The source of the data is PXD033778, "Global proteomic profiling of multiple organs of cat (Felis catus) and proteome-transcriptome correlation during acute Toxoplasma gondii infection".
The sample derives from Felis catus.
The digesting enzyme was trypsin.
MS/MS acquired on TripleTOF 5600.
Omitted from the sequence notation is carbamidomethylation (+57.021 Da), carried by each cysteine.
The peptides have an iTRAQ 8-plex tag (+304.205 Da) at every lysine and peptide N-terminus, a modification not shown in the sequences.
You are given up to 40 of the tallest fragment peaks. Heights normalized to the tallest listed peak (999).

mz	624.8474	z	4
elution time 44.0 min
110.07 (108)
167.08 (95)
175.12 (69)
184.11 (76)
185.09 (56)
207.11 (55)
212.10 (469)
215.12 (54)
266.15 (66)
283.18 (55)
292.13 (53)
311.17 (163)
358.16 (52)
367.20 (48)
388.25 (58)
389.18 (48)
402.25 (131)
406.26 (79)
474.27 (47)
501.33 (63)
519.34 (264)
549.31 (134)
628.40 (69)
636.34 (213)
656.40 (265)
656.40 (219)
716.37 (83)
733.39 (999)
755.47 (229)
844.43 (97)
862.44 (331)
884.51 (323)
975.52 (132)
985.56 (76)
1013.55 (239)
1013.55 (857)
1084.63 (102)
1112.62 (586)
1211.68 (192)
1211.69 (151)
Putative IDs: {"TLHVEEVVPNVIEPSFGLGR": "99%"}
Elemental formula: C106[13C]7H182N29[15N]O33
Calculated mass: 2495.3691 Da
Mass error: -3.4 ppm
Intensity explained: 86%
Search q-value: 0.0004
Residues whose order the peaks leave open: P9-V11, G17-G19
Fragment assignments: 110.07: imm(H); 167.08: int PS-H2O; 175.12: y(1); 184.11: int PN-CO; 185.09: int PS; 212.10: int PN; 215.12: y(2)-NH3; 311.17: int VPN; 358.16: int VEE; 367.20: y(7) 2+; 389.18: int PSFG; 402.25: y(4); 406.26: b(1); 501.33: b(2)-H2O; 519.34: b(2); 549.31: y(5); 628.40: a(3); 636.34: y(6); 656.40: b(3); 716.37: y(7)-NH3; 733.39: y(7); 755.47: b(4); 844.43: y(8)-H2O; 862.44: y(8); 884.51: b(5); 975.52: y(9); 985.56: a(6); 1013.55: b(6); 1084.63: a(7); 1112.62: b(7); 1211.69: b(8)